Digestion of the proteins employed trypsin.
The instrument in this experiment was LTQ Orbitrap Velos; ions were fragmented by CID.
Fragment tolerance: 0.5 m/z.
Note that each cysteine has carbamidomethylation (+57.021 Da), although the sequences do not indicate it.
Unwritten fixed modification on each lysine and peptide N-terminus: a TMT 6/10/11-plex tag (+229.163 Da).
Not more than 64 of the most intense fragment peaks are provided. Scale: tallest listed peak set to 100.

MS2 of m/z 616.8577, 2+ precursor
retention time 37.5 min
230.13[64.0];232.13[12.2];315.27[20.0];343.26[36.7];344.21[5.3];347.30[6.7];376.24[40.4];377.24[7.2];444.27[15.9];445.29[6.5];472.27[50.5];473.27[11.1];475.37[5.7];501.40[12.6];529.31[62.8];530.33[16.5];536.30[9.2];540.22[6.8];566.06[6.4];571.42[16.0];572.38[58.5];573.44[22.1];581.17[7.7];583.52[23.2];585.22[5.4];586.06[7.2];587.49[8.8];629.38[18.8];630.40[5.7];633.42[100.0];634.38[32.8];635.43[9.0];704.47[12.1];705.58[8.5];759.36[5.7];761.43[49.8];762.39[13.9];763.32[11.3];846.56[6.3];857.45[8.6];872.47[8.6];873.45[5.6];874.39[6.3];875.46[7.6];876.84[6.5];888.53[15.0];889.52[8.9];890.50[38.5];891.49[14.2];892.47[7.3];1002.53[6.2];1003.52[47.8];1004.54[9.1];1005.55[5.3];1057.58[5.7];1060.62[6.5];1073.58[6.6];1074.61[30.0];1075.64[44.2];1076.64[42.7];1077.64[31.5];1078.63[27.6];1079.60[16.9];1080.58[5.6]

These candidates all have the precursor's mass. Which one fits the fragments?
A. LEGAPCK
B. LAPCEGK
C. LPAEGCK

A - LEGAPCK.

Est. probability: 99%
Identified fragments: 376.24 y1; 536.30 y2; 633.42 y3; 704.47 y4; 761.43 y5; 890.50 y6; 343.26 b1; 472.27 b2; 529.31 b3; 857.45 b6; 872.47 y6-H2O; 315.27 a1; 444.27 a2; 501.40 a3; 377.24 y1 iso1; 473.27 b2 iso1; 530.33 b3 iso1; 634.38 y3 iso1; 762.39 y5 iso1; 891.49 y6 iso1